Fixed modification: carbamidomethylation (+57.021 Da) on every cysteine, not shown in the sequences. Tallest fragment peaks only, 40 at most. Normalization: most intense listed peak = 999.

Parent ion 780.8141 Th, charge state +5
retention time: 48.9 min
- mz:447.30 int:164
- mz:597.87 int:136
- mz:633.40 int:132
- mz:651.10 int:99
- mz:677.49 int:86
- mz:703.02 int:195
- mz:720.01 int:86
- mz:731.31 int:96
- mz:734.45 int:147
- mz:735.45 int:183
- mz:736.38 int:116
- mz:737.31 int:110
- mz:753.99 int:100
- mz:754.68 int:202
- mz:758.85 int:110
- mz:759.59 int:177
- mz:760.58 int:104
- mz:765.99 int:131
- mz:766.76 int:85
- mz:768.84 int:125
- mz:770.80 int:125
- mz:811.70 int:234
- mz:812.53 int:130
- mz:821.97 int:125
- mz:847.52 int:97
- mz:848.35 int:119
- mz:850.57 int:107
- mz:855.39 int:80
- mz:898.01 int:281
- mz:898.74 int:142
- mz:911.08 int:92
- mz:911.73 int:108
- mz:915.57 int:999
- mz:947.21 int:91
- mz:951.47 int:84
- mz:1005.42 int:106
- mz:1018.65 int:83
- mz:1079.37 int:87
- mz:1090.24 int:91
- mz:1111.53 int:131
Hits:
  NKPHVNVGTIGHVDHGKTTLTAALTKVCSETWGGSAR [0.90]
Modified residues: only the fixed ones
Calculated mass: 3898.9861 Da
Precursor mass error: +12.3 ppm
Backbone bonds with an ion: 10 of 36
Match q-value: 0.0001
Precursor neutral mass: 3899.034 Da
Order not fixed by the main ion series: N1-V13, D14-H15, G16-T18, T19-L20, A22-L24, K26-E30, G33-R37
Annotated peaks:
- mz:447.30 int:164 <y(5)>
- mz:597.87 int:136 <?>
- mz:633.40 int:132 <y(6)>
- mz:651.10 int:99 <?>
- mz:677.49 int:86 <b(13)++>
- mz:703.02 int:195 <b(20)+++>
- mz:720.01 int:86 <y(13)++>
- mz:731.31 int:96 <?>
- mz:734.45 int:147 <y(7)>
- mz:735.45 int:183 <?>
- mz:736.38 int:116 <?>
- mz:737.31 int:110 <?>
- mz:753.99 int:100 <?>
- mz:754.68 int:202 <?>
- mz:758.85 int:110 <?>
- mz:759.59 int:177 <?>
- mz:760.58 int:104 <?>
- mz:765.99 int:131 <y(22)+++>
- mz:766.76 int:85 <?>
- mz:768.84 int:125 <?>
- mz:770.80 int:125 <?>
- mz:811.70 int:234 <?>
- mz:812.53 int:130 <?>
- mz:821.97 int:125 <?>
- mz:847.52 int:97 <y(16)++>
- mz:848.35 int:119 <?>
- mz:850.57 int:107 <?>
- mz:855.39 int:80 <b(25)+++>
- mz:898.01 int:281 <y(17)++ or b(26)+++>
- mz:898.74 int:142 <?>
- mz:911.08 int:92 <?>
- mz:911.73 int:108 <?>
- mz:915.57 int:999 <?>
- mz:947.21 int:91 <?>
- mz:951.47 int:84 <?>
- mz:1005.42 int:106 <y(19)++>
- mz:1018.65 int:83 <?>
- mz:1079.37 int:87 <?>
- mz:1090.24 int:91 <b(31)+++>
- mz:1111.53 int:131 <?>

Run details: Cells washed in phosphate buffer, sonicated, proteins precipitated with 2D Clean-Up kit, resuspended in urea buffer; label-free LC-MS/MS on Orbitrap Fusion. Recorded for this sample: organism: Azotobacter chroococcum; strain: NCIMB 8003; material: cells. The peptides result from digestion with trypsin. Instrument used: Orbitrap Fusion. Fragmentation used: CID. The fragment scans are low resolution (about ±0.5 m/z).